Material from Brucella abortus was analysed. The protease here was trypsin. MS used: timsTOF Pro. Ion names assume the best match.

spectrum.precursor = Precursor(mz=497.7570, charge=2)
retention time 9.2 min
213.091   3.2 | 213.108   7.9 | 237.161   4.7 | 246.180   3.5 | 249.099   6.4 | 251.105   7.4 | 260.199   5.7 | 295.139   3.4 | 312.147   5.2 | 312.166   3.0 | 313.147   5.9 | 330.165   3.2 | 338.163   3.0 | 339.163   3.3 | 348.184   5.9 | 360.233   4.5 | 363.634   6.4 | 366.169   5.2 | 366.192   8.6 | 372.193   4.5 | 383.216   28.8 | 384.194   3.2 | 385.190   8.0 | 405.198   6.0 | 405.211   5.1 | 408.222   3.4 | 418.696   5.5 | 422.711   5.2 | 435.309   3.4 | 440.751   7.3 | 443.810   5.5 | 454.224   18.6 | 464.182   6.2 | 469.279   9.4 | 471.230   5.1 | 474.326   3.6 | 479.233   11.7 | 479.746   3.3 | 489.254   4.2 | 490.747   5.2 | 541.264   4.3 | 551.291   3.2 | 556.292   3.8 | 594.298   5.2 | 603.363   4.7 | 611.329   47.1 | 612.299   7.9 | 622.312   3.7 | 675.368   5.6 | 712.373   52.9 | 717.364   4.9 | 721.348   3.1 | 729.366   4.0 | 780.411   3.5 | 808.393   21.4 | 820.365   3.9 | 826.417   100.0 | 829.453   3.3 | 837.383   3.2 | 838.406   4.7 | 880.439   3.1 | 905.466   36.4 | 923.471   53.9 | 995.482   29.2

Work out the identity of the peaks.
826.417 -> y7 | 923.471 -> y8 | 712.373 -> y6 | 611.329 -> y5 | 905.466 -> y8-H2O | 383.216 -> y3 | 366.192 -> y3-NH3 | 612.299 -> b6 | 405.198 -> y7-NH3²⁺ | 541.264 -> PNTLD internal | 330.165 -> TLD internal

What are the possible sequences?
APNTLDAHR
Confidence: near certain

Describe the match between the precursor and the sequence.
Since the calculated m/z is 497.7569, the error works out to +0.3 ppm.

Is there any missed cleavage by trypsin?
Count: 0.

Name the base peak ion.
Identity of m/z 826.417: y7 - the last 7 residues (NTLDAHR), charge 1+.